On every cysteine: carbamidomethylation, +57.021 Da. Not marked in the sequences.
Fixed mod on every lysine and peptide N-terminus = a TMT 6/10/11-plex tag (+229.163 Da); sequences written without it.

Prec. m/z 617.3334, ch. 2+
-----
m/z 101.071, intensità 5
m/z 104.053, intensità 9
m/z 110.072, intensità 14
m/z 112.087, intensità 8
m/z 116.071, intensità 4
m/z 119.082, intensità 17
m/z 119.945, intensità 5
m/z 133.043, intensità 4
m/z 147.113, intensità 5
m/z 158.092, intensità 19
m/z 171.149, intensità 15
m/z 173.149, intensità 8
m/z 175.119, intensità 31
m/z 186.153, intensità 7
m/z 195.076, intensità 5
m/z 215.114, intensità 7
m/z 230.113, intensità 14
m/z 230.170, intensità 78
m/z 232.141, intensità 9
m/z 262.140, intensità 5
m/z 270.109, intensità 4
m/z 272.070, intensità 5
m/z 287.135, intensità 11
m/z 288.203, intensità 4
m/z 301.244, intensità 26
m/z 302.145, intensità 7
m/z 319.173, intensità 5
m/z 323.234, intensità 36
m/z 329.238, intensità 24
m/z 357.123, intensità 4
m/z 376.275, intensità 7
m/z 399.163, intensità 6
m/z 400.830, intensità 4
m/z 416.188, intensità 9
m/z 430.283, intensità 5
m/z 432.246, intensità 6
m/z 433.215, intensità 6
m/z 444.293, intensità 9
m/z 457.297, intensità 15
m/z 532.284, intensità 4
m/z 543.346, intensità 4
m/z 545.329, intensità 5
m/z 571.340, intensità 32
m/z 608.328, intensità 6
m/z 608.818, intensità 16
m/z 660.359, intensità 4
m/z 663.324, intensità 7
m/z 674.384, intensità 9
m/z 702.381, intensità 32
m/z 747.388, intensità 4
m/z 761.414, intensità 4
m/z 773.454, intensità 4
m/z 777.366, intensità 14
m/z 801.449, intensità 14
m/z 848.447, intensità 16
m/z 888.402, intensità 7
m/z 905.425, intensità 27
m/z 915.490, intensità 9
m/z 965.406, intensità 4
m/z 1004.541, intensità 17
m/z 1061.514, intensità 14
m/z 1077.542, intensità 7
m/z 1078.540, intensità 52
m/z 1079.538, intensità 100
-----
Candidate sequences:
1) VQNMVNSGR | 99%
Formula: C47[13C]4H89N16[15N]O16S
Monoisotopic mass: 1232.6498 Da
Share of listed intensity explained: 51%
Bonds covered: 8 of 8
From protein: Monofunctional C1-tetrahydrofolate synthase, mitochondrial (Mthfd1l, B2GUZ3)
Protein's organism: Rattus norvegicus
Order not shown by the fragments: none
Peaks accounted for: 101.071 is immonium Q, 104.053 is immonium M, 112.087 is immonium R-NH3, 158.092 is y1-NH3+, 175.119 is y1+, 215.114 is y2-NH3+, 230.170 is tag ion, 232.141 is y2+, 301.244 is a1+, 302.145 is y3-NH3+, 319.173 is y3+, 329.238 is b1+, 416.188 is y4-NH3+, 433.215 is y4+, 457.297 is b2+, 532.284 is y5+, 543.346 is a3+, 571.340 is b3+, 608.328 is precursor-H2O++, 608.818 is precursor-NH3++, 663.324 is y6+, 674.384 is a4+, 702.381 is b4+, 773.454 is a5+, 777.366 is y7+, 801.449 is b5+, 888.402 is y8-NH3+, 905.425 is y8+, 915.490 is b6+

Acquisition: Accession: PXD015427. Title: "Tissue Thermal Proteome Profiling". Organism: Rattus norvegicus. Digested with trypsin. Instrument used: Q Exactive. Fragmentation used: HCD.